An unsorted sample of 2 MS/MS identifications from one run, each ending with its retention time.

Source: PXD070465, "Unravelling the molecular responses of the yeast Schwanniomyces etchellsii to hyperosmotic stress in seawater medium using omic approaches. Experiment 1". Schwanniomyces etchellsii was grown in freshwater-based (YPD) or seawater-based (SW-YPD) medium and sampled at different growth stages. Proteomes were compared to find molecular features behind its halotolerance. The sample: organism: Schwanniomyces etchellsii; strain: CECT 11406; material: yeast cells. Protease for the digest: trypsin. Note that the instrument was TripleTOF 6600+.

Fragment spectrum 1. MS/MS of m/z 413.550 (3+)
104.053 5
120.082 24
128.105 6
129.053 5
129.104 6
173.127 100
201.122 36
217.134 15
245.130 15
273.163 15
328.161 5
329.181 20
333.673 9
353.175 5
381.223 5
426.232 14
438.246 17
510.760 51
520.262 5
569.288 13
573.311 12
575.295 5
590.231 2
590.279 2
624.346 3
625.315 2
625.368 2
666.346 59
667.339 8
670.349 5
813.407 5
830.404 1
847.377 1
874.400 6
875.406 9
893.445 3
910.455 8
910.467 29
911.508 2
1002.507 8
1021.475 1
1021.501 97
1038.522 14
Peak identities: {"381.223": "y3", "438.246": "y4", "569.288": "y5", "666.346": "y6", "333.673": "y6++", "813.407": "y7", "910.455": "y8", "1038.522": "y9", "201.122": "b2", "329.181": "b3", "426.232": "b4", "573.311": "b5", "670.349": "b6", "893.445": "y8-NH3", "1021.501": "y9-NH3", "173.127": "a2", "217.134": "internal PF-CO", "245.130": "internal PF", "104.053": "imm. M", "120.082": "imm. F"}
Peptide call: TVQPFPMGPHK (confidence 99%)
RT: 14.6 min

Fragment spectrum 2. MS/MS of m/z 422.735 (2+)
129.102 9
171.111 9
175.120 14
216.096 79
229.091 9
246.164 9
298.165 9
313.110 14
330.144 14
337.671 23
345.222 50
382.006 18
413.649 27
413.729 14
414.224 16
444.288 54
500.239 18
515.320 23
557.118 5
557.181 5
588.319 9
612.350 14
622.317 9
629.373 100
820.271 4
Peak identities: {"175.120": "y1", "345.222": "y3", "444.288": "y4", "515.320": "y5", "629.373": "y6", "216.096": "b2", "330.144": "b3", "500.239": "b5", "612.350": "y6-NH3", "313.110": "b3-NH3", "413.729": "parent-H2O++", "414.224": "parent-NH3++", "171.111": "internal AV", "229.091": "internal NN"}
Peptide call: TNNAVVAR (confidence 99%)
RT: 4.6 min